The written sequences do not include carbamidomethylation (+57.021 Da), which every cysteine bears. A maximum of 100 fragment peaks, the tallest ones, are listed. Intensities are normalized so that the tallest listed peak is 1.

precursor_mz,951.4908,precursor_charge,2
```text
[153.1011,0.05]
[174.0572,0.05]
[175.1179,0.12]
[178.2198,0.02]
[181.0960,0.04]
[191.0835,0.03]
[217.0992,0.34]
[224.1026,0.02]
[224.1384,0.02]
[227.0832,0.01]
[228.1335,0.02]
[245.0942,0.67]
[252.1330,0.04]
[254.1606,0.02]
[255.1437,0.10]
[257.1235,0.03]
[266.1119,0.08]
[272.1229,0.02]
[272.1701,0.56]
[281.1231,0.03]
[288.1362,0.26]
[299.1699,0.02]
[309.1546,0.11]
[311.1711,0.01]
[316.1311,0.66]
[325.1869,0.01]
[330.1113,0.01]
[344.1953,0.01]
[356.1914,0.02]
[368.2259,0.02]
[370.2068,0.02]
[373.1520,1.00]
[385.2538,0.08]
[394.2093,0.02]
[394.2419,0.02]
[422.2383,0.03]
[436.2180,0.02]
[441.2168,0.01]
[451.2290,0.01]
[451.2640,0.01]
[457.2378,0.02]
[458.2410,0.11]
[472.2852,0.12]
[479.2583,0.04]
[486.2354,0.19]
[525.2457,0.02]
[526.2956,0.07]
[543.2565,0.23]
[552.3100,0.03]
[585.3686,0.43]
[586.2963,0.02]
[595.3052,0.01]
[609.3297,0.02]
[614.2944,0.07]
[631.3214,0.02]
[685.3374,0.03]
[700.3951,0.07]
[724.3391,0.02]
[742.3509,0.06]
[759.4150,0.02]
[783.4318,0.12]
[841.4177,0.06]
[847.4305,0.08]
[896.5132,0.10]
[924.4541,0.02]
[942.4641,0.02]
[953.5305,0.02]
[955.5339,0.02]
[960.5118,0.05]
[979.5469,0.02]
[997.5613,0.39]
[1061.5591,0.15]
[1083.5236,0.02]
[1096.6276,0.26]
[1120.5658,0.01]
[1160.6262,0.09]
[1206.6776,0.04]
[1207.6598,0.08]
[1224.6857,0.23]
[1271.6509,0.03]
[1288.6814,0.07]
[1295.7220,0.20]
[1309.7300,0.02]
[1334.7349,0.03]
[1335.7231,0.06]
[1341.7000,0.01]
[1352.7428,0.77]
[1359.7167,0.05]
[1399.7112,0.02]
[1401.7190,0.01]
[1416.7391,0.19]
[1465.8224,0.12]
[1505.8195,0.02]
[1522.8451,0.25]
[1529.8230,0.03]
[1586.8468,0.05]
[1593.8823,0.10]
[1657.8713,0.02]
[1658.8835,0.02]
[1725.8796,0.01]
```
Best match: [Acetyl]-MAAGLGAQVTIM[Oxidation]DLSLPR, probable
Mods: acetylation on the N-terminus and oxidation on M12; Chemical formula: C81H140N22O26S2; Monoisotopic mass: 1900.9751 Da; Precursor error: -4.2 ppm; Cleavages seen: 17 of 17; Source protein: Alanine dehydrogenase (Fjoh_0022, A5FP13); Measured neutral mass: 1900.967 Da; Residues whose order the peaks leave open: none
Explained peaks:
* 174.06 = b1
* 175.12 = y1
* 217.10 = a2
* 227.08 = b2-H2O
* 228.13 = int(QV)
* 245.09 = b2
* 254.16 = y2-H2O
* 255.14 = y2-NH3
* 257.12 = int(GAQ)
* 272.17 = y2
* 288.14 = a3
* 299.17 = int(AQV)
* 316.13 = b3
* 356.19 = int(GAQV)
* 368.23 = y3-NH3
* 370.21 = int(LGAQ)
* 373.15 = b4
* 385.25 = y3
* 458.24 = a5
* 472.29 = y4
* 486.24 = b5
* 525.25 = b6-H2O
* 543.26 = b6
* 585.37 = y5
* 586.30 = a7
* 614.29 = b7
* 700.40 = y6
* 724.34 = b8-H2O
* 742.35 = b8
* 783.43 = y7-CH4SO
* 841.42 = b9
* 847.43 = y7
* 896.51 = y8-CH4SO
* 924.45 = b10-H2O
* 942.46 = b10
* 960.51 = y8
* 997.56 = y9-CH4SO
* 1061.56 = y9
* 1096.63 = y10-CH4SO
* 1160.63 = y10
* 1224.69 = y11-CH4SO
* 1271.65 = y11-NH3
* 1288.68 = y11
* 1295.72 = y12-CH4SO
* 1341.70 = y12-H2O
* 1352.74 = y13-CH4SO
* 1359.72 = y12
* 1399.71 = y13-NH3
* 1416.74 = y13
* 1465.82 = y14-CH4SO
* 1522.85 = y15-CH4SO
* 1529.82 = y14
* 1586.85 = y15
* 1593.88 = y16-CH4SO
* 1657.87 = y16
* 1658.88 = y16 isotope

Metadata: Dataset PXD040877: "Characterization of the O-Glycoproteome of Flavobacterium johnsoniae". The sample material stems from Flavobacterium johnsoniae UW101. Experimental condition: strain: UW101; material: soluble fraction; extract: SDS-PAGE gel bands, trypsin digest. Peptides were produced with trypsin as the protease. Instrument | Orbitrap Fusion Lumos.